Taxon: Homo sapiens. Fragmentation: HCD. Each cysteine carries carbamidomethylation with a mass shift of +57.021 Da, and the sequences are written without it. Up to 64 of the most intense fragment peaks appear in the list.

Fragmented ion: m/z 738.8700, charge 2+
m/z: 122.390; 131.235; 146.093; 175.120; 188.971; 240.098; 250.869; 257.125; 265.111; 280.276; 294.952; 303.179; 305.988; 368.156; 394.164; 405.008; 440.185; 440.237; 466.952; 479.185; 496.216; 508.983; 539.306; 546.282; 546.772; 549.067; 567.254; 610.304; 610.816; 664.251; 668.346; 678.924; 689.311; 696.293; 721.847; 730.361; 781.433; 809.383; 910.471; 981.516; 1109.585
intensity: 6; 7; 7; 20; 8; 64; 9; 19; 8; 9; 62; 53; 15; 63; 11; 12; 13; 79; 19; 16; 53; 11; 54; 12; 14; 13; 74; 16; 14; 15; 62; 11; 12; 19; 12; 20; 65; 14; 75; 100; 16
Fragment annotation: 175.120 -> y1 | 240.098 -> b2 | 257.125 -> int(QQ) | 303.179 -> y2 | 368.156 -> b3 | 440.237 -> y3 | 479.185 -> b4-NH3 | 496.216 -> b4 | 539.306 -> y4 | 546.282 -> y9-H2O(2+) | 546.772 -> y9-NH3(2+) | 567.254 -> b5 | 610.304 -> y10-H2O(2+) | 610.816 -> y10-NH3(2+) | 668.346 -> y5 | 696.293 -> b6 | 730.361 -> prec-NH3(2+) | 781.433 -> y6 | 809.383 -> b7 | 910.471 -> y7 | 981.516 -> y8 | 1109.585 -> y9
Peptide candidates:
1. [Gln->pyro-Glu]-QQQQAELEVHQR (0.99)
Modified residues: cyclisation to pyroglutamate on the N-terminus | Monoisotopic mass: 1475.7117 Da | Error: +9.3 ppm | Intensity explained: 78% | Backbone bonds with an ion: 10 of 11 | From protein: Aryl hydrocarbon receptor nuclear translocator 2 (ARNT2, Q9HBZ2) | Position in protein: 442-453 | Organism: Homo sapiens | Observed mass: 1475.725 Da | Order not fixed by the main ion series: Q1-Q2